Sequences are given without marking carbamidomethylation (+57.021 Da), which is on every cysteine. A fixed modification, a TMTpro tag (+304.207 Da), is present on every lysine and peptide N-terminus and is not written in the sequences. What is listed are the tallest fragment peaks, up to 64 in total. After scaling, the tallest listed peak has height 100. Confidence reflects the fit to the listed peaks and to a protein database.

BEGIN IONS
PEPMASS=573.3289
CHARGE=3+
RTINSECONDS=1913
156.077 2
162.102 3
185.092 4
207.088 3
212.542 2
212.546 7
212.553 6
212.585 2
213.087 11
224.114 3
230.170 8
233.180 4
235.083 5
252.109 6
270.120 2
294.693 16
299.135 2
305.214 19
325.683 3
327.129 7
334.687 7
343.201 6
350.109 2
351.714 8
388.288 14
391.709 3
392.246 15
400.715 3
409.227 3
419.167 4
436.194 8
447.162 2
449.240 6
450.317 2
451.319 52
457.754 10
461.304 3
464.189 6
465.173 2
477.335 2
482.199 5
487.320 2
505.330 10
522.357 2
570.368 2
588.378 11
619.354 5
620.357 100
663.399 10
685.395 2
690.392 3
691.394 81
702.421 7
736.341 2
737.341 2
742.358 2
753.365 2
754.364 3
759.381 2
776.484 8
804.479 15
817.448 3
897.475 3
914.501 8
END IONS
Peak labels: 451.319 [y1 +K], 588.378 [y2 +H], 294.693 [y2(2+)], 702.421 [y3 +N], 351.714 [y3(2+)], 817.448 [y4 +D], 409.227 [y4(2+)], 914.501 [y5 +P], 457.754 [y5(2+)], 392.246 [b1 +S], 505.330 [b2 +L], 620.357 [b3 +D], 691.394 [b4 +A], 804.479 [b5 +I], 570.368 [y2-18], 685.395 [y3-17], 343.201 [y3-17(2+)], 400.715 [y4-17(2+)], 897.475 [y5-17], 449.240 [y5-17(2+)], 487.320 [b2-18], 477.335 [a2], 663.399 [a4], 776.484 [a5], 185.092 [internal-PD-28], 213.087 [internal-PD], 224.114 [internal-NH-28], 252.109 [internal-NH], 327.129 [internal-PDN], 464.189 [internal-PDNH], 305.214 [whole tag]
What it could be:
1. SLDAIPDNHK (99%)
Backbone bonds with an ion: 9 of 9; Order not shown by the fragments: none

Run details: Sampled organism(s): Rattus norvegicus. Digest: trypsin. Fragmentation was carried out by HCD, with Orbitrap Fusion as the instrument.